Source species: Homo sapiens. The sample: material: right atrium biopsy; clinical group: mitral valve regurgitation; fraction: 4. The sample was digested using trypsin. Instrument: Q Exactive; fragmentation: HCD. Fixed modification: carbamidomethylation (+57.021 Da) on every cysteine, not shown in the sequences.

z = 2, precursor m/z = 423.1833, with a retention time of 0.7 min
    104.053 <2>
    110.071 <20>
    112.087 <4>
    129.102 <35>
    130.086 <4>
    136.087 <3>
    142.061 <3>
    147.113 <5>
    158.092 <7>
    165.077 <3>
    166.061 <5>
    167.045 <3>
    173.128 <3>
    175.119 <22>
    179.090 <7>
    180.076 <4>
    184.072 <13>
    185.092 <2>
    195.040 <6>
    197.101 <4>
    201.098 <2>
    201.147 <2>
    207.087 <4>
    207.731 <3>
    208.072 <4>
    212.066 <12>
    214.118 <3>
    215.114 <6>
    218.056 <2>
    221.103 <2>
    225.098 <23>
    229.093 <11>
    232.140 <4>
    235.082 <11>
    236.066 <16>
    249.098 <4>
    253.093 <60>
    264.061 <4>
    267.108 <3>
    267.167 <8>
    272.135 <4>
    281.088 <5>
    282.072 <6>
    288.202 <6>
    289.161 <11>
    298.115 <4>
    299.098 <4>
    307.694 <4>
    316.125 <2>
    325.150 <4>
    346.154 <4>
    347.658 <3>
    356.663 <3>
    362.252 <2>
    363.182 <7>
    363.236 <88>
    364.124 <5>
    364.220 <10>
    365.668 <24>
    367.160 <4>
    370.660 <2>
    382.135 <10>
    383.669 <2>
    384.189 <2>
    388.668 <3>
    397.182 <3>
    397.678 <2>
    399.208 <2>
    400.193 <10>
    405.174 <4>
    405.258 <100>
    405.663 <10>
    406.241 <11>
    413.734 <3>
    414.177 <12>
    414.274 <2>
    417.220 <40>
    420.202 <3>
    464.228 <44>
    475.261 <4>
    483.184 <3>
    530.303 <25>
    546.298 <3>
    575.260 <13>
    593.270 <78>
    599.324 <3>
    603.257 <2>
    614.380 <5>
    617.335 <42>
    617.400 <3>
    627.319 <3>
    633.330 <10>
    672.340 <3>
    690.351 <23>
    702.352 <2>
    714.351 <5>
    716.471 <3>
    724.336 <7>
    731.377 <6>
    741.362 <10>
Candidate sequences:
- DHETMGR (confidence 0.99)
Mods: none
Calculated mass: 844.3498 Da
Bond coverage: 6 of 6
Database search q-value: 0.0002
Precursor neutral mass: 844.352 Da
Peak assignments:
| m/z | ion |
|---|---|
| 104.053 | imm(M) |
| 110.071 | imm(H) |
| 112.087 | imm(R-NH3) |
| 158.092 | y1-NH3 |
| 175.119 | y1 |
| 215.114 | y2-NH3 |
| 225.098 | a2 |
| 232.140 | y2 |
| 235.082 | b2-H2O |
| 253.093 | b2 |
| 346.154 | y3-NH3 |
| 356.663 | y6-H2O²⁺ |
| 363.182 | y3 |
| 364.124 | b3-H2O |
| 365.668 | y6²⁺ |
| 382.135 | b3 |
| 414.177 | precursor-H2O²⁺ |
| 464.228 | y4 |
| 483.184 | b4 |
| 575.260 | y5-H2O |
| 593.270 | y5 |